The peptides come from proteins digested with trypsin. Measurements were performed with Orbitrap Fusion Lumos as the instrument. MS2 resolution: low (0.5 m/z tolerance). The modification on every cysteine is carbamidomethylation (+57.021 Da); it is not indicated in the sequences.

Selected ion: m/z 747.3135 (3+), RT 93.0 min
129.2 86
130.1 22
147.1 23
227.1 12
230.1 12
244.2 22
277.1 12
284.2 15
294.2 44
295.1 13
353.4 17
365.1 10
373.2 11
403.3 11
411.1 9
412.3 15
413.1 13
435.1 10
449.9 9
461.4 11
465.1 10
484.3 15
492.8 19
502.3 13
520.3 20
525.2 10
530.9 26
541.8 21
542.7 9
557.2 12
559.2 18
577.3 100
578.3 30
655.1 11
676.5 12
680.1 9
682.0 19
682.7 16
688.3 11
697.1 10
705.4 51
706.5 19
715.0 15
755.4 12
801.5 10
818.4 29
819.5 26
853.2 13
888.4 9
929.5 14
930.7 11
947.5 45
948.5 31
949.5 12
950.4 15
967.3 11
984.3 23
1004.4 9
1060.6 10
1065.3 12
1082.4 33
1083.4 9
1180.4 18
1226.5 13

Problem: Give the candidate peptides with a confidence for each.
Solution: KDES(ph)DS(ph)ENDIEIKGPEFK, 99%

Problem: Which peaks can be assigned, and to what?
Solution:
- y1-H2O, 129.2
- y1, 147.1
- b2-NH3, 227.1
- b2, 244.2
- y2, 294.2
- y6 2+, 353.4
- b3, 373.2
- b8-H3PO4 2+, 484.3
- y4-H2O, 502.3
- y4, 520.3
- y9 2+, 530.9
- b9-H3PO4 2+ or b14-H3PO4 3+, 541.8
- b5-H3PO4, 557.2
- y5, 577.3
- y5 M+1, 578.3
- y6, 705.4
- y6 M+1, 706.5
- prec-H3PO4 3+, 715.0
- y7-NH3, 801.5
- y7, 818.4
- b7-H3PO4, 853.2
- y8-H2O, 929.5
- y8, 947.5
- y8 M+1, 948.5
- b8-H3PO4, 967.3
- y9, 1060.6
- b8, 1065.3
- b9-H3PO4, 1082.4
- b9-H3PO4 M+1, 1083.4
- b9, 1180.4

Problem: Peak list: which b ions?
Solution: b2, b3, b8 and b9.

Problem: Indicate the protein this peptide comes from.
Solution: Nucleoporin NUP2 (NUP2, P32499), residues 200 to 217.